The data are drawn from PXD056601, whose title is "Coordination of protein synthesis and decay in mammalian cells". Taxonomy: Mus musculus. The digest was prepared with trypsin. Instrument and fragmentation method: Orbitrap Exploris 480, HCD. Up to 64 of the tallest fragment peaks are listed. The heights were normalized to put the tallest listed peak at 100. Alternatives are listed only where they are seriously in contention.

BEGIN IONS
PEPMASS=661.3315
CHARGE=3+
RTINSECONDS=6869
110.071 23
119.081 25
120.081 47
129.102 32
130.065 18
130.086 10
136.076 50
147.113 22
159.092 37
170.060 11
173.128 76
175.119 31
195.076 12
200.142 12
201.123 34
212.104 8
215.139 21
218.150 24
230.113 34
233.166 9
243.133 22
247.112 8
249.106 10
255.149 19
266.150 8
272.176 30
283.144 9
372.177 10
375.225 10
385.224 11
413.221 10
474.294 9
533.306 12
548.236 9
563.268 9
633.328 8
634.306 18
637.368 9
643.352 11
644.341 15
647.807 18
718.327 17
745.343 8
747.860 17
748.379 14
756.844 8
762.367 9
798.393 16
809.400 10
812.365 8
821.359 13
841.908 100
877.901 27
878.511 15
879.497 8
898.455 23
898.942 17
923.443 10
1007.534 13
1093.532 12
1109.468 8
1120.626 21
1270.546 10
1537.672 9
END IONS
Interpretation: WLSTSIPEAQWQSSLAR with a sodium ion in place of a proton (+21.982 Da); the site is not settled
Confidence: low
Neutral mass: 1980.973 Da
Peak identities:
| m/z | ion |
|---|---|
| 175.119 | y1 |
| 533.306 | y5 |
| 647.807 | y11^2+ |
| 747.860 | y13^2+ |
| 798.393 | y14^2+ |
| 841.908 | y15^2+ |
| 898.455 | y16^2+ |
| 643.352 | y6-18 |
| 644.341 | y6-17 |
| 272.176 | a2 |
| 159.092 | immonium W |